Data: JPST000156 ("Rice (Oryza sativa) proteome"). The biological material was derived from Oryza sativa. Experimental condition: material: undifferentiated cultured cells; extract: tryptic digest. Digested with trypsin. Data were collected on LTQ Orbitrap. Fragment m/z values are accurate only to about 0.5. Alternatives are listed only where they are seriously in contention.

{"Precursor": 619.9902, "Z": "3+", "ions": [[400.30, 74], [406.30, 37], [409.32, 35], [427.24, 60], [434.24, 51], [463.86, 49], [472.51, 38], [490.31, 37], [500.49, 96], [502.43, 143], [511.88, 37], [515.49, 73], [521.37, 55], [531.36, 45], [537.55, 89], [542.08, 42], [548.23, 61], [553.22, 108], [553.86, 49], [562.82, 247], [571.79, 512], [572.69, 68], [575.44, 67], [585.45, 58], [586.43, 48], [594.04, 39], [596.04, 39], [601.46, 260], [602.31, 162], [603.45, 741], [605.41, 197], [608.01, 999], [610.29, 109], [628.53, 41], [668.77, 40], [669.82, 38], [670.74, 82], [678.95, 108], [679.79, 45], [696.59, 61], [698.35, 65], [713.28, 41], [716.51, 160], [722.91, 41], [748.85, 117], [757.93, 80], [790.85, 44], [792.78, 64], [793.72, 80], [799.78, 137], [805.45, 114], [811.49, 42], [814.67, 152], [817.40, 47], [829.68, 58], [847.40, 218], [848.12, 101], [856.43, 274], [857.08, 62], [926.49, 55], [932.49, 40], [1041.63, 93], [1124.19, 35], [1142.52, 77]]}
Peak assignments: y4+ 502.43; y5+ +T 603.45; y6+ +L 716.51; y7++ +T 409.32; y14++ 814.67; b4+ 500.49; b7+ +LPT 811.49; b7++ 406.30; b8+ +D 926.49; b8++ 463.86; b9+ +D 1041.63; b9++ 521.37; b10++ +T 571.79; b11++ +L 628.53; b12++ +T 678.95; b15++ +NQI 856.43; b10-H2O++ 562.82
Rank 1: DDLRLPTDDTLTNQIK
Estimated confidence: confident
Modifications: none
Elemental formula: C78H132N22O30
Error: +0.4 ppm
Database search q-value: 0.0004
Source protein: Eukaryotic translation initiation factor 5A (OJ1118_G09.115, A3BFX9)
Protein's organism: Oryza sativa